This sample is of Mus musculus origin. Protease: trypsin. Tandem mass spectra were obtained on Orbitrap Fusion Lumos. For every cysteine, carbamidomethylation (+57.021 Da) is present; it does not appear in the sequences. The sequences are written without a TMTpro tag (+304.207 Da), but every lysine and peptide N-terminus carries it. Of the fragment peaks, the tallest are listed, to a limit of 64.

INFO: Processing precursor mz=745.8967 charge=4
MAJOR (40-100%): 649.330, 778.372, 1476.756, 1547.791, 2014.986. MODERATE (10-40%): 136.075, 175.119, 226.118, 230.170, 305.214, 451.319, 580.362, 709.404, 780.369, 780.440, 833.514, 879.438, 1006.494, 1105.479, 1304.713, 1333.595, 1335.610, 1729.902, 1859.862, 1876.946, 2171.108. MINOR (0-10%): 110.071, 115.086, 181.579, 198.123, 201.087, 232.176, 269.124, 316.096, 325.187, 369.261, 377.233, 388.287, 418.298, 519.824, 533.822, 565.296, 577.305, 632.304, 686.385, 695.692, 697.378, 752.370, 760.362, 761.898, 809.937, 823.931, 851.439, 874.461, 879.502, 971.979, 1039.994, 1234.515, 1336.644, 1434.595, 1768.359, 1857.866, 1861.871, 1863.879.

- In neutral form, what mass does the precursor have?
  2979.558 Da. Working: subtract the proton mass 1.00728 from the m/z, then multiply by 4.

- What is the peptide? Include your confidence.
  1. KGHEEN(+0.98)GDAVTEPQVAEEK, probability 95%

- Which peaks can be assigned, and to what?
  y1 +K 451.319, y2 +E 580.362, y3 +E 709.404, y4 +A 780.440, y5 +V 879.502, b1++ +K 369.261, b6 1304.713, b8 +GD 1476.756, b9 +A 1547.791, b10++ +V 823.931, b11++ +T 874.461, b12 +E 1876.946, b11-H2O 1729.902, internal PQV 325.187, Imm-H 110.071, whole tag 305.214

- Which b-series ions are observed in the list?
  b1, b6, b8, b9, b10, b11 and b12.

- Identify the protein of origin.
  ATP-binding cassette sub-family F member 2 (Abcf2, Q99LE6), residues 25 to 43.

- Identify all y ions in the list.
  y1, y2, y3, y4 and y5.